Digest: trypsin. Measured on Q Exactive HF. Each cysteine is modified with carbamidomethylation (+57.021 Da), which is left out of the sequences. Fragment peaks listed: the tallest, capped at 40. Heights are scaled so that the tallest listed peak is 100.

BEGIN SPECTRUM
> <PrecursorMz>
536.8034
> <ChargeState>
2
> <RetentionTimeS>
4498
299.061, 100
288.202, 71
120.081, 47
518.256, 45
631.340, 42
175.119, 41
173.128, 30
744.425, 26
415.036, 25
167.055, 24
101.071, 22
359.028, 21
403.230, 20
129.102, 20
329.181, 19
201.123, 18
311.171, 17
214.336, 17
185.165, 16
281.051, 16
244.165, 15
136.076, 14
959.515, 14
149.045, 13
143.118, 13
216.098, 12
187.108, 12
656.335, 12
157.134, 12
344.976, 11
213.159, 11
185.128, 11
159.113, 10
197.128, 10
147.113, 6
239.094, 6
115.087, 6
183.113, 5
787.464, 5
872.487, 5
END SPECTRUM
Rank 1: LSQLLN(+0.98)DIR
Confidence: very strong
PTMs: deamidation on N6; Precursor mass error: -0.2 ppm; Matched intensity: 46%; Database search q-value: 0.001; Neutral mass: 1071.592 Da; Order not fixed by the main ion series: none
Peak labels:
101.071: imm. Q
173.128: a2
175.119: y1
183.113: b2-H2O
201.123: b2
216.098: int. SQ
288.202: y2
311.171: b3-H2O
329.181: b3
403.230: y3
518.256: y4
631.340: y5
744.425: y6
872.487: y7
959.515: y8